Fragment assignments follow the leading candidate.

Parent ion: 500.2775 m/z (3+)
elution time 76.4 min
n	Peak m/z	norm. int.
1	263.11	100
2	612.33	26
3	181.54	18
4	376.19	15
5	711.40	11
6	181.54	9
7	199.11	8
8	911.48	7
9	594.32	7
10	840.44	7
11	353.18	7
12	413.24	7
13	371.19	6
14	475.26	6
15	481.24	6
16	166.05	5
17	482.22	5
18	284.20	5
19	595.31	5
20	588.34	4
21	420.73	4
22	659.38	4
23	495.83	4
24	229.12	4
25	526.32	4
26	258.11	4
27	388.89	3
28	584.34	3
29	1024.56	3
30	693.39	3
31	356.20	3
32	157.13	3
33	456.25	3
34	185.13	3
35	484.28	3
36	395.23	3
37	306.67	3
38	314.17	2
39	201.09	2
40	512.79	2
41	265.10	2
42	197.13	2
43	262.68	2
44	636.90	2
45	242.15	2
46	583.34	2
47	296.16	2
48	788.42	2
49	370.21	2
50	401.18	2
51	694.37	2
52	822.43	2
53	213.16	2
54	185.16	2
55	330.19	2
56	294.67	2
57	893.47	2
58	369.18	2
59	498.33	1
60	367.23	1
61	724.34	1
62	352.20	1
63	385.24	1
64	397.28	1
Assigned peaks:
166.05: y1+ +M[Oxidation]
263.11: y2+ +P
376.19: y3+ +L
475.26: y4+ +V
588.34: y5+ +I
659.38: y6+ +A
788.42: y7+ +E
242.15: b2+ +QI
370.21: b3+ +Q
612.33: b5+ +EL
711.40: b6+ +V
840.44: b7+ +E
911.48: b8+ +A
1024.56: b9+ +I
199.11: y2-CH4SO+
352.20: b3-H2O+
353.18: b3-NH3+
481.24: b4-H2O+
482.22: b4-NH3+
594.32: b5-H2O+
595.31: b5-NH3+
693.39: b6-H2O+
694.37: b6-NH3+
822.43: b7-H2O+
893.47: b8-H2O+
584.34: a5+
157.13: internal AI-CO
185.13: internal AI
185.16: internal LV-CO
201.09: internal EA
213.16: internal LV
229.12: internal VE
258.11: internal QE
284.20: internal AIV
296.16: internal EAI-H2O
314.17: internal EAI
371.19: internal IQE
397.28: internal AIVL
413.24: internal LVEA
484.28: internal IQEL
Sequences that fit:
* QIQELVEAIVLPM[Oxidation] 0.99
Elemental formula: C67H115N15O21S
Calculated monoisotopic mass: 1497.8113 Da
Mass error: -0.4 ppm
Backbone bonds with an ion: 10 of 12
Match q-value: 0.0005
Species: Homo sapiens
Observed mass: 1497.811 Da
Peptide ends: one end was not made by the enzyme

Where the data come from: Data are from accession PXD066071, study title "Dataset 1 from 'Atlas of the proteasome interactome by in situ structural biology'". The sample comes from Homo sapiens. Conditions of this sample: treatment: in situ SDA crosslinking with UV; fraction: SEC fraction 7. Digestion was done with trypsin. The experiment used Orbitrap Eclipse as its mass spectrometer.